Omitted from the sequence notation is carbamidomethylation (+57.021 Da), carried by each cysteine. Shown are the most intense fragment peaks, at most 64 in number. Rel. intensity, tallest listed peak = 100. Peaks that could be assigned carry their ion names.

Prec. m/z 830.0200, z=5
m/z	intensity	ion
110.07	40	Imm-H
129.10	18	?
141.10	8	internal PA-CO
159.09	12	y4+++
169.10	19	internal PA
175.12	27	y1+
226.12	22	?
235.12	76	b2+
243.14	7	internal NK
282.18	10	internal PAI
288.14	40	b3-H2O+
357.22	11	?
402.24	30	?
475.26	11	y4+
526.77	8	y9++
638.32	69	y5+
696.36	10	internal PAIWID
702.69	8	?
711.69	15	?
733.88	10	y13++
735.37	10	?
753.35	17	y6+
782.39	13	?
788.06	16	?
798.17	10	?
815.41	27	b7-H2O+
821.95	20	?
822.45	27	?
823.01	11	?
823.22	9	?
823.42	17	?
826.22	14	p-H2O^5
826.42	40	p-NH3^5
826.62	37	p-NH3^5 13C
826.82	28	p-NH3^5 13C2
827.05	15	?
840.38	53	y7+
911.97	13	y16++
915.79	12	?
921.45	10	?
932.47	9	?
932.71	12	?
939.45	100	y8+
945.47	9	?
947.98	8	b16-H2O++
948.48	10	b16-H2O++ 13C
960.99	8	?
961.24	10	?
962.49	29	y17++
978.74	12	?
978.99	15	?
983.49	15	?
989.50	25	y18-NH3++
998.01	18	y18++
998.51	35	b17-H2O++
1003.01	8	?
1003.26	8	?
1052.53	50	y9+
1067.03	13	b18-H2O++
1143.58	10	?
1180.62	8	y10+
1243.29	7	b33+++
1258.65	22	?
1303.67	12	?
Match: HPAIWIDTGIHSREWITHATGIWTANKIVSDYGKDR selected as M+1
Chance of being right: 0.90
PTMs: none; Molecular formula: C188H282N54O53; Theoretical neutral mass: 4144.1031 Da; Matched intensity: 67%; Observed mass: 4145.064 Da (M+1 peak)

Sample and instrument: Organism: Homo sapiens. The digest was prepared with trypsin. Fragmentation was done with HCD.